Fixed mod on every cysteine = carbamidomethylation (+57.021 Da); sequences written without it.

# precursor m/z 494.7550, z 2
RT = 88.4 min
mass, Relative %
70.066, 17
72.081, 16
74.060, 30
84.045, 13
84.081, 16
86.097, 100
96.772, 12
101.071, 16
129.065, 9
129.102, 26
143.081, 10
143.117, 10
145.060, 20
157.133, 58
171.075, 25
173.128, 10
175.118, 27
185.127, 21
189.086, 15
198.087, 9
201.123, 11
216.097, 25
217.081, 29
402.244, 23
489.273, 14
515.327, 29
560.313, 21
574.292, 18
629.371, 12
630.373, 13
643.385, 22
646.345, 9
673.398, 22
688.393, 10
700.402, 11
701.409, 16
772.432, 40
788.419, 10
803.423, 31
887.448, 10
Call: TDEQINLR
Reliability: firm, 99%
Mods: none; Elemental formula: C40H69N13O16; Mass error: -3.1 ppm; Share of listed intensity explained: 42%; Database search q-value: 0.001; Specificity: one end was not made by the enzyme
Peak assignments: 86.097 [L/I immonium]; 772.432 [y6]; 74.060 [a1]; 515.327 [y4]; 217.081 [b2]; 175.118 [y1]; 402.244 [y3]; 643.385 [y5]; 101.071 [Q immonium]; 189.086 [a2]; 84.045 [E-H2O immonium]; 887.448 [y7]

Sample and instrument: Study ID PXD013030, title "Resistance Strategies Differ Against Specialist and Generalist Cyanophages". Sample details: organism: Synechococcus; treatment: cyanophage infection. Digestion enzyme: trypsin. Run on Q Exactive, fragmented with HCD.